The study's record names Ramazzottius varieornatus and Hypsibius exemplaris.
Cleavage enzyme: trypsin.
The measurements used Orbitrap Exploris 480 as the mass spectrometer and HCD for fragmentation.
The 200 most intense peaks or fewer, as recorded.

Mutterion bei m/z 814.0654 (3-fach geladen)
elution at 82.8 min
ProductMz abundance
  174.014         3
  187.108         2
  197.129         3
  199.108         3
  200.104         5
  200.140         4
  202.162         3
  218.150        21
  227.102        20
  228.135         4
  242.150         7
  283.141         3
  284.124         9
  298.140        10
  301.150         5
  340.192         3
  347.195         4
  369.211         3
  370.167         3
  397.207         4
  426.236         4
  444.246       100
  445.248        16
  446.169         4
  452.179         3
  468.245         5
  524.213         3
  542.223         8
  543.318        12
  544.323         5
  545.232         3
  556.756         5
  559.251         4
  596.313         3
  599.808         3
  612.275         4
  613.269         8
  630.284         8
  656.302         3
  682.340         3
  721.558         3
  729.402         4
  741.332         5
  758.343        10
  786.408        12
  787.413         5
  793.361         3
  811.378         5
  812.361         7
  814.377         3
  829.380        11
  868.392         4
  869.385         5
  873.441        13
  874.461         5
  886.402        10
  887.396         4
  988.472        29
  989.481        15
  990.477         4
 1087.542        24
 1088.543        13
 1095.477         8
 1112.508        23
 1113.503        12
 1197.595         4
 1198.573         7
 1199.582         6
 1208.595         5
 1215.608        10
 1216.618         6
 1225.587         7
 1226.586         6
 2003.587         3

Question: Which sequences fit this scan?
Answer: AGATSGNAQAGPEIQVDSGWVPEAK
Confidence: secure
Runners-up: nothing close

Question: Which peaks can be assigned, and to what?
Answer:
197.129,int VP
199.108,int PE-CO
200.104,b3
200.140,y2-H2O
218.150,y2
227.102,int PE
228.135,int QV
242.150,int IQ
283.141,b4-H2O
284.124,int GPE
298.140,int PEA
301.150,b4
347.195,y3
370.167,b5-H2O
397.207,int GPEI
426.236,y4-H2O
444.246,y4
445.248,y4 M+1
446.169,int DSGW
468.245,int PEIQ
542.223,b7-NH3
543.318,y5
544.323,y5 M+1
559.251,b7
612.275,b8-H2O
630.284,b8
682.340,int PEIQVD
729.402,y6
758.343,b9
786.408,y7
787.413,y7 M+1
811.378,b10-H2O
812.361,b10-NH3
829.380,b10
868.392,b11-H2O
869.385,b11-NH3
873.441,y8
886.402,b11
988.472,y9
989.481,y9 M+1
990.477,y9 M+2
1087.542,y10
1088.543,y10 M+1
1095.477,b13-NH3
1112.508,b13
1113.503,b13 M+1
1197.595,y11-H2O
1198.573,y11-NH3
1199.582,y11-NH3 M+1
1215.608,y11
1216.618,y11 M+1
1225.587,b14
1226.586,b14 M+1

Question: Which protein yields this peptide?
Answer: Uncharacterized protein (RvY_01158-1, A0A1D1UQ27, Ramazzottius varieornatus), residues 77 to 101.